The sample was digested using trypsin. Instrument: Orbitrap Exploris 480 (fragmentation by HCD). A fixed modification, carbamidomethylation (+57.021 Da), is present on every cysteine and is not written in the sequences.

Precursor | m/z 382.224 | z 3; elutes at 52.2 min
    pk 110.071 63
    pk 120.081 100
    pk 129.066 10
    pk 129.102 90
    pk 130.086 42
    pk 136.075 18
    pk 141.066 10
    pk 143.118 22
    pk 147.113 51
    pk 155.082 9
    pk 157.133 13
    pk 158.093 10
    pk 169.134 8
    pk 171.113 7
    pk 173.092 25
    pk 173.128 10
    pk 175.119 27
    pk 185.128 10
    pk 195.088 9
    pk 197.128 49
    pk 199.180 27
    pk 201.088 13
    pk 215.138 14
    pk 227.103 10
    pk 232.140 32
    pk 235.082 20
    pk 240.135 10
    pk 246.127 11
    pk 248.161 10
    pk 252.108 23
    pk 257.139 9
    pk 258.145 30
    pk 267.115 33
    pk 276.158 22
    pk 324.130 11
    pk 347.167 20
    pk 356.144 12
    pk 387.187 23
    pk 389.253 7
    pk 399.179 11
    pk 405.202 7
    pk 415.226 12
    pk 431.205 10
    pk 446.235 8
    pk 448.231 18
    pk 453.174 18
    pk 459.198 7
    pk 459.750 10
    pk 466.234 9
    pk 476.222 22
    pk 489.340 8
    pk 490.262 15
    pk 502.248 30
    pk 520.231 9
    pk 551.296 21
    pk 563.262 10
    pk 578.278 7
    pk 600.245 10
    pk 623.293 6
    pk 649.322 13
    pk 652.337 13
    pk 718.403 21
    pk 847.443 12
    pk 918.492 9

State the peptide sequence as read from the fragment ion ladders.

The precursor, m/z 382.224 with charge state 3+, has neutral mass 1143.650 Da.

Here is the y series, read from the C-terminus and starting from water plus a proton (19.018):
y1 147.113: +128.095 = K
y2 248.161: +101.048 = T
y4 489.340: +241.179 = a gap, perhaps K + L/I
y6 718.403: +229.063 = a gap, perhaps D + N
y7 847.443: +129.040 = E
y8 918.492: +71.049 = A
Remaining mass between the last y ion and MH+: 226.17 = a mass that would fit L/I + L/I

So far the sequence reads <gap 226.17>AE<gap 229.063><gap 241.179>TK, with masses in place of the unread parts.

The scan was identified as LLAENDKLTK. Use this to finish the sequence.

LL weighs 226.168, for the gap of 226.17.
ND weighs 229.070, for the gap of 229.063.
KL weighs 241.179, for the gap of 241.179.
Total: 1143.650 Da calculated, 1143.650 Da from the precursor.

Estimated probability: 0.99
Annotated peaks:
ion	m/z
y1-H2O	129.102
y1-NH3	130.086
y1	147.113
a2	199.180
y2	248.161
y7-H2O^2+	415.226
y8^2+	459.750
y4	489.340
y6	718.403
y7	847.443
y8	918.492